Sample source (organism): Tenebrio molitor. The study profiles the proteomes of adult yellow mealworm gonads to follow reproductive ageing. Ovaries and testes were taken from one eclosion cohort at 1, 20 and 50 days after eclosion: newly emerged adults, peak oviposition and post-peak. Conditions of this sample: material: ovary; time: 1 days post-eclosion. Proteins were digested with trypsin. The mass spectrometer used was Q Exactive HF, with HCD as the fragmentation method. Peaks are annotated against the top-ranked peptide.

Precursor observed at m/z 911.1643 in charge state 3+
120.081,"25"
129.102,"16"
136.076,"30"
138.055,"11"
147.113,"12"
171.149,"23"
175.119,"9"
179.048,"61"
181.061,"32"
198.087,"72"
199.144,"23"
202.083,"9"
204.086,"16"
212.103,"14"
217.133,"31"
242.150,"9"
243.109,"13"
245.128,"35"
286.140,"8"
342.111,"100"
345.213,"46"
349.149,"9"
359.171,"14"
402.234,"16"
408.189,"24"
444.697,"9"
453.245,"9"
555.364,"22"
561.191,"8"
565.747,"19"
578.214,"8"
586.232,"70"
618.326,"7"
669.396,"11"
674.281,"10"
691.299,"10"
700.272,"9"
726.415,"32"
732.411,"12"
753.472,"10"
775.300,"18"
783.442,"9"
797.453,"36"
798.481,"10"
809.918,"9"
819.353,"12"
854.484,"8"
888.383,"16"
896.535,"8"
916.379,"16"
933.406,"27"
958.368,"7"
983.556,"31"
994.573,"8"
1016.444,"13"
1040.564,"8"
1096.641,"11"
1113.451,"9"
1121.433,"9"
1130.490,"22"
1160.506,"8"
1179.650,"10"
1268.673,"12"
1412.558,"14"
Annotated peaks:
y1+	147.11
y3+	345.21
y6+	669.40
y7+	726.42
y8+	797.45
y9+	896.54
y10+	983.56
y11+	1096.64
y12+	1268.67
b2+	199.14
b5+	555.36
b7+	753.47
b10+	994.57
b12+	1179.65
b15++	732.41
y1-H2O+	129.10
b16-NH3++	809.92
a2+	171.15
int GQG	243.11
Putative IDs: {"VVISRPTGPSGQGNLD[+57.0215]ISVAGPNIPTK": "90%"}
Mods: carbamidomethylation on D16
Elemental formula: C118H199N35O39
Monoisotopic mass: 2730.4664 Da
Mass error: +1.7 ppm
Matched intensity: 28%
Bonds covered: 14 of 26
Observed mass: 2730.471 Da